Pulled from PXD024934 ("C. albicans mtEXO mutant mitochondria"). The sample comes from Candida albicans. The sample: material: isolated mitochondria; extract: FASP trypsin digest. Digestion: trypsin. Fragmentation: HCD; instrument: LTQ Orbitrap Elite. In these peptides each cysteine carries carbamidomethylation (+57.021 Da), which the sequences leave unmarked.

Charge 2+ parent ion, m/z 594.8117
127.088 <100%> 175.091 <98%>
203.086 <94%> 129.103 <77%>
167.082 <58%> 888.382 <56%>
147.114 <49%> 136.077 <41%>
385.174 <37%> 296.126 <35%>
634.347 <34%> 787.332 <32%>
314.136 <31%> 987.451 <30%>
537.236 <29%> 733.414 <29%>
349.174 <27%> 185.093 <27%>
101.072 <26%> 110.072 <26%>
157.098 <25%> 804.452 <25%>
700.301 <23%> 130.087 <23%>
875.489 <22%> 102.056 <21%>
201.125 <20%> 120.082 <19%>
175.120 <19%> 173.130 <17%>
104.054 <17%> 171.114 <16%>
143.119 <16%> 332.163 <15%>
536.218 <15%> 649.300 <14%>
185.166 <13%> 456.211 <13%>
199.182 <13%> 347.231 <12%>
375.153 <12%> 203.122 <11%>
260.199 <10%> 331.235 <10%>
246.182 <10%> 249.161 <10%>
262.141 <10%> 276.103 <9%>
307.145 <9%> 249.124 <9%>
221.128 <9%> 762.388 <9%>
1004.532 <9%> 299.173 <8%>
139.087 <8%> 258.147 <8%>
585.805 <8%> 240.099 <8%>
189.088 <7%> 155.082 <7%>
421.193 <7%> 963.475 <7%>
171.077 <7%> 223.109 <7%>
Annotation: immonium Q at 101.072, y1-H2O at 129.103, y1-NH3 at 130.087, a2 at 143.119, y1 at 147.114, b2 at 171.114, b3 at 299.173, y2 at 307.145, y3 at 421.193, y4 at 536.218, precursor-H2O²⁺ at 585.805, y5 at 649.300, y6 at 762.388
Best hit: LGQQLIDNCK (0.90)
PTMs: only the fixed ones | Elemental formula: C49H85N15O17S | Monoisotopic mass: 1187.5969 Da | Intensity explained: 18% | Backbone bonds with an ion: 8 of 9 | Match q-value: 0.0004 | Observed mass: 1187.609 Da | Order not shown by the fragments: L1-G2
Further peaks fit a co-eluting peptide: AMVTSYGMSDK (2+), giving b2 at 203.086, y2 at 262.141, y3 at 349.174, y5 at 537.236, y6 at 700.301, y7 at 787.332, y8 at 888.382, y9 at 987.451